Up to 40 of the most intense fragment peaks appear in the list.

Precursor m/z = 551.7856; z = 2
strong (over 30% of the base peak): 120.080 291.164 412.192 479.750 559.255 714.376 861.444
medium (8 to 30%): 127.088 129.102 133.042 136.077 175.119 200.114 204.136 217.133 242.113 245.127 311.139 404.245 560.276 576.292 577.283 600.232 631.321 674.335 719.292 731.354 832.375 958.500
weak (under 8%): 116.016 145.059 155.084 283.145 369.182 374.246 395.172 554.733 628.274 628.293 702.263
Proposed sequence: SGPFYFISGK
Chance of being right: 99%
PTMs: none | Elemental formula: C54H75N11O14 | Precursor error: +6.5 ppm | Explained intensity: 58% | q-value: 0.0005 | Order not shown by the fragments: S1-G2, Y5-F6, G9-K10
Annotation: 120.080 = immonium F, 129.102 = y1-H2O, 136.077 = immonium Y, 145.059 = b2, 204.136 = y2, 217.133 = internal PF-CO, 242.113 = b3, 245.127 = internal PF, 291.164 = y3, 311.139 = internal FY, 404.245 = y4, 479.750 = y8++, 714.376 = y6, 861.444 = y7, 958.500 = y8

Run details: The sample is from Cannabis sativa. About 50 mg hypocotyl lysed (PreOmics iST), homogenized, sequentially extracted into 3 cell wall protein fractions, Bradford quantified, 50 µg digested (iST); nanoLC (Eksigent NanoLC-425) coupled to TripleTOF 6600+. Conditions of this sample: material: hypocotyl; treatment: cadmium + silicon. Cleaved with trypsin. The spectra come from TripleTOF 6600, and fragmentation was by CID.